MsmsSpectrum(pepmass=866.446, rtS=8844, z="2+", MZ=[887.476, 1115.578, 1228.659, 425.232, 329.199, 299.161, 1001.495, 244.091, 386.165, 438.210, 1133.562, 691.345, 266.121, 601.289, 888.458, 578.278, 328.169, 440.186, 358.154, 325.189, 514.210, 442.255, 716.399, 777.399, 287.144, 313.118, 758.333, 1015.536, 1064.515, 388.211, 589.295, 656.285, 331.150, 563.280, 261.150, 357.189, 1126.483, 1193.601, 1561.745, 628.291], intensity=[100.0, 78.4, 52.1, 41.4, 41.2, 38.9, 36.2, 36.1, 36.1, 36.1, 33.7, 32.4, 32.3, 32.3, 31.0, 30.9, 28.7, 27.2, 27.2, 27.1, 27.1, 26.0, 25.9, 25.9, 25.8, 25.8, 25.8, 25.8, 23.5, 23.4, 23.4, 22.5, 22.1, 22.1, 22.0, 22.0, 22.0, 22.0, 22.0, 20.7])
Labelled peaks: b3 (244.091) | y6 (578.278) | y7 (691.345) | y9 (887.476) | y11 (1115.578) | y12 (1228.659)
Putative peptide: AGDLFLNNPVIAGGMSR
Probability: 90%
Mods: none
Chemical formula: C75H122N22O23S
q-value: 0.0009
Order not shown by the fragments: A1-D3, L4-F5, P9-V10, A12-R17

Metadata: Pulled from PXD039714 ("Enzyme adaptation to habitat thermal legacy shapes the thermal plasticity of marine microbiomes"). Peptides were generated by digestion with trypsin. Instrument | TripleTOF 5600.